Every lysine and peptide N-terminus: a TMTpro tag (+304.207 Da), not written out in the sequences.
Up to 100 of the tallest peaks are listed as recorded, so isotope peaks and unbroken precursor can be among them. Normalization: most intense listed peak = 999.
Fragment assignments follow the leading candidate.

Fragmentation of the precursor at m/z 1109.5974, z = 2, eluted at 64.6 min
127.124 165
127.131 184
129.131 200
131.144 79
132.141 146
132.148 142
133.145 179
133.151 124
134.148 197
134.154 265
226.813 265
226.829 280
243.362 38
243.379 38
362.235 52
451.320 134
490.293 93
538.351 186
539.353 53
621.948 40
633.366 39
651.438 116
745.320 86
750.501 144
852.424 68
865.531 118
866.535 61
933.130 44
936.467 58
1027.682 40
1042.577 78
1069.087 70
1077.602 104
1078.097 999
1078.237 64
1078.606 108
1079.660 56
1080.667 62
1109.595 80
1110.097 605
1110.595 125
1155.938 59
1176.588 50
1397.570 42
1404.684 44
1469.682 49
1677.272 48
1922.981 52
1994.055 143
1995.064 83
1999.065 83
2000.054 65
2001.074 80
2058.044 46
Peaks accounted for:
451.320  y1+ +K
538.351  y2+ +S
651.438  y3+ +L
750.501  y4+ +V
865.531  y5+ +D
1079.660  y7+ +TI
362.235  b1+ +G
490.293  b2+ +Q
852.424  b5+ +M[+15.9949]NT
1404.684  b11-CH4SO+
1077.602  precursor-CH4SO++
1109.595  precursor++
127.124  tag reporter
127.131  tag reporter
129.131  tag reporter
131.144  tag reporter
132.141  tag reporter
132.148  tag reporter
133.145  tag reporter
133.151  tag reporter
134.148  tag reporter
134.154  tag reporter
539.353  y2+ 13C
866.535  y5+ 13C
1080.667  y7+ 13C
Candidate peptides: {"GQM[+15.9949]NTSAETIDVLSK": "99%"}
Modifications: oxidation on M3
Formula: C81[13C]14H162N20[15N]4O33S
Mass error: -0.2 ppm
Matched intensity: 45%
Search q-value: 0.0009
Source protein: Transcription factor CBF/NF-Y/archaeal histone domain-containing protein (Bd0055, Q6MRM1)
Precursor neutral mass: 2217.180 Da
Order taken from the database: M3-T5, S6-E8, T9-I10

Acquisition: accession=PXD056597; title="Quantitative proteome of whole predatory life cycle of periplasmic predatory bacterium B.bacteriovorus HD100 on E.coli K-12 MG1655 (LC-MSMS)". This sample is of Bdellovibrio bacteriovorus HD100 origin. Experimental condition: strain: HD100 and K-12 MG1655; material: cell pellet; genotype: wild type; medium: Ca/HEPES buffer. Proteins were subjected to digestion with trypsin. The instrument in this experiment was Orbitrap Fusion Lumos.